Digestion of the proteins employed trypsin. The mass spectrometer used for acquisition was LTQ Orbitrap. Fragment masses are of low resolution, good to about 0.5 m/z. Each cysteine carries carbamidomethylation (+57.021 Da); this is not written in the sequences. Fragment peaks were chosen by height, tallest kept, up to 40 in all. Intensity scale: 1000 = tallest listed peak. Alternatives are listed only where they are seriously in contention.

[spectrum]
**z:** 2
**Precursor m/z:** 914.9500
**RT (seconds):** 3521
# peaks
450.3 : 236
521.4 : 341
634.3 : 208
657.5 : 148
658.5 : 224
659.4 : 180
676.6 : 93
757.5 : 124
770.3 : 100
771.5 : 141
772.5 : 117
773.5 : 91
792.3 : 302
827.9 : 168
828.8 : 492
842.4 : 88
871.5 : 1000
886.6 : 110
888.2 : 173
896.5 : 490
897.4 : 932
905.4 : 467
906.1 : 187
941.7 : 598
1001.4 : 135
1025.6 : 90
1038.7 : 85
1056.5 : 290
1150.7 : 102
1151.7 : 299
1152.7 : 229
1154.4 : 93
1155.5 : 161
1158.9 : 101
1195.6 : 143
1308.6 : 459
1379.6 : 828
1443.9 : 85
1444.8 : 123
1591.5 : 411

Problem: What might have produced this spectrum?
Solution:
1. GDLVCEVDLGHLAPDGR(+6.02): 99%

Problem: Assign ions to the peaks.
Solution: y4 = 450.3, y5 = 521.4, y6 = 634.3, y7 = 771.5, y9 = 941.7, y10 = 1056.5, y11 = 1155.5, y13 = 1444.8, y16(2+) = 886.6, b8 = 888.2, b9 = 1001.4, b11 = 1195.6, b12 = 1308.6, b13 = 1379.6, b15 = 1591.5, y8 or y15(2+) = 828.8, parent-H2O(2+) = 906.1

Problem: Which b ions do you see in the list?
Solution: b8, b9, b11, b12, b13 and b15.

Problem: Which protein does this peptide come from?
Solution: Prostaglandin reductase-3 (Ptgr3, Q8BGC4), residues 326 to 342.

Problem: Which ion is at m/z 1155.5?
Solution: The m/z 1155.5 peak is y11, meaning the last 11 residues (VDLGHLAPDGR), charge 1+.

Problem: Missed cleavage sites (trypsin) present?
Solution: Missed sites: 0.